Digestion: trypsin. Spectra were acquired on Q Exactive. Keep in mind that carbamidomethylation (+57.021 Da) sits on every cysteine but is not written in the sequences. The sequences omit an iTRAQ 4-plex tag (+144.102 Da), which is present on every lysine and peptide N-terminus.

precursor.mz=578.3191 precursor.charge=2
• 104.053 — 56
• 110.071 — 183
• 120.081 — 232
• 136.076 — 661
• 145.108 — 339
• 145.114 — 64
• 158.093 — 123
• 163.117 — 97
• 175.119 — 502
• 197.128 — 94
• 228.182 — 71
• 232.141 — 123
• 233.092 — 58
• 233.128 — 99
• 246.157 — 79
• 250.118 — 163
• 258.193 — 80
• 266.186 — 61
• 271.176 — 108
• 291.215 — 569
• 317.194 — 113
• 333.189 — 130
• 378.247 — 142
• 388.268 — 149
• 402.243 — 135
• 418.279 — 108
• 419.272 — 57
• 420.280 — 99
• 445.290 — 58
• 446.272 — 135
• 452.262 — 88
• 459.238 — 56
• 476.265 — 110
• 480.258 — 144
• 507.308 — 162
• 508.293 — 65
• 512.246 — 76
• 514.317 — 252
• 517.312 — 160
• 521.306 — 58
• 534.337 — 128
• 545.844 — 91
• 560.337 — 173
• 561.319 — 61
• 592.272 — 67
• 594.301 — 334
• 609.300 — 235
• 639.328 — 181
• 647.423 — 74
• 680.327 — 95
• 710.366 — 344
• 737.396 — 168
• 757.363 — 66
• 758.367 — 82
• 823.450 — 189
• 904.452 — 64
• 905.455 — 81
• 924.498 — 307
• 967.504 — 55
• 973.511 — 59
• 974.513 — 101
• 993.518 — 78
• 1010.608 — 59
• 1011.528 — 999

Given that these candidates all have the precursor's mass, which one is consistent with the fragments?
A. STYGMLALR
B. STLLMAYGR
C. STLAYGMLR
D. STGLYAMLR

Candidate C. The b and y ions that match come to 5 for A, 7 for B, 11 for C and 6 for D.

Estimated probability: 99%
Identified fragments: Y immonium (136.076) | y1 (175.119) | y6 (710.366) | intact tag (145.108) | y8 (924.498) | y7 (823.450) | y5 (639.328) | b6 (737.396) | b4 (517.312) | b3 (446.272) | b2 (333.189) | y1-NH3 (158.093) | b1 (232.141) | y4 (476.265) | y2-NH3 (271.176) | a3 (418.279) | y4-NH3 (459.238) | M immonium (104.053)